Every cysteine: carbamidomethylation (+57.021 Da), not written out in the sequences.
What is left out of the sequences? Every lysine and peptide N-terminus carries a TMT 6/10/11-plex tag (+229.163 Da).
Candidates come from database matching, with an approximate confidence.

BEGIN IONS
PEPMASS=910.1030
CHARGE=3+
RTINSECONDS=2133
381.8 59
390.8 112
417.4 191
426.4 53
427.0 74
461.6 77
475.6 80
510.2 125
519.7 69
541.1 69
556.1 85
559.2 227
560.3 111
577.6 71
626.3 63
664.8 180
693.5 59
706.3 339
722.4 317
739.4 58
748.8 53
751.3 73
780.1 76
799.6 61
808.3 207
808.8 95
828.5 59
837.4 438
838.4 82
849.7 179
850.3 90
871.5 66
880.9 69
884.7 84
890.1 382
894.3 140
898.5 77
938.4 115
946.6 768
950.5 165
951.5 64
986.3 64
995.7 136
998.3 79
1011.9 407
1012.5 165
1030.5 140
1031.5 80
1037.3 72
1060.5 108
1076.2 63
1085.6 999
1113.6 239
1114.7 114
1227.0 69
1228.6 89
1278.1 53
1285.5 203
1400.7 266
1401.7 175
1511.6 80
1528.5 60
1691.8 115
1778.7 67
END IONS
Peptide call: GTPAHSAVSYQDGDYLMFGPETR
Confidence: secure, 99%
Modifications: only the fixed ones
Chemical formula: C117[13C]4H179N30[15N]O39S
Calculated mass: 2727.2802 Da
Share of listed intensity explained: 68%
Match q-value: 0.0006
Organism: Escherichia coli
Matched peaks: 390.8: b6++ | 417.4: b7-H2O++ | 426.4: b7++ | 556.1: b4 | 559.2: y5 | 560.3: y5 13C | 664.8: b11++ | 693.5: b5 | 706.3: y6 | 722.4: b12++ | 748.8: y20+++ | 799.6: b14-H2O++ | 808.3: b14++ | 837.4: y7 | 838.4: y7 13C | 890.1: y15++ or b15++ | 946.6: b16++ | 950.5: y8 or b8 | 1011.9: b17++ | 1085.6: b18++ | 1113.6: y9 or y20-H2O++ | 1227.0: b21++ | 1228.6: y10 | 1285.5: y11 | 1400.7: y12 | 1401.7: y12 13C | 1511.6: y13-NH3 | 1528.5: y13 | 1691.8: y14

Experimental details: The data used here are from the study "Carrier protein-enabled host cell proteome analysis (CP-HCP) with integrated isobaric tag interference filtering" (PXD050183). The biological material was derived from Escherichia coli. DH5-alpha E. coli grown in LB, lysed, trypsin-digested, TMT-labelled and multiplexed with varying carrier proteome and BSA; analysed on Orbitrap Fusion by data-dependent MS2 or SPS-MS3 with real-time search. Recorded for this sample: strain: DH5-alpha; material: cell lysate digest; medium: LB broth. Proteins were proteolysed with trypsin. Instrument used: Orbitrap Fusion. Fragmentation used: CID. Fragment masses are of low resolution, good to about 0.5 m/z.